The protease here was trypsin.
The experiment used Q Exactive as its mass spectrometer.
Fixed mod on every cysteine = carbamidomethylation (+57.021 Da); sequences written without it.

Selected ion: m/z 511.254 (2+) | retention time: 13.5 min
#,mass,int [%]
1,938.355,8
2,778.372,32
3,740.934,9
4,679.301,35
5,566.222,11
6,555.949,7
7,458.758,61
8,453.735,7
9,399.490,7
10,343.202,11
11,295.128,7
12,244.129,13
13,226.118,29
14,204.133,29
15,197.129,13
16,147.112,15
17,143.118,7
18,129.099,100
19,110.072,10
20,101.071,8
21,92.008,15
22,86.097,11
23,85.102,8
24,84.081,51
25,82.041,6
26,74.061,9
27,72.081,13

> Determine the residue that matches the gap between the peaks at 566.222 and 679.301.
The distance between the peaks is 113.079, which fits the residue mass of leucine or isoleucine (L/I), 113.084.

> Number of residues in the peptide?
Length: 9 residues.

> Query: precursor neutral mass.
1020.493 Da, the result of (m/z minus 1.00728) times 2.

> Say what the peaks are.
84.081: immonium K-NH3 | 679.301: y6 | 778.372: y7 | 226.118: b2-H2O | 204.133: y2 | 147.112: y1 | 72.081: immonium V | 244.129: b2 | 86.097: immonium L/I | 343.202: b3 | 566.222: y5 | 453.735: y8 2+

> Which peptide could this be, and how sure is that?
1. DKVICSDGK (confident)

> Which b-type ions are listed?
b2 and b3.

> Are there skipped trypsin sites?
Yes: after K2 (1 in all).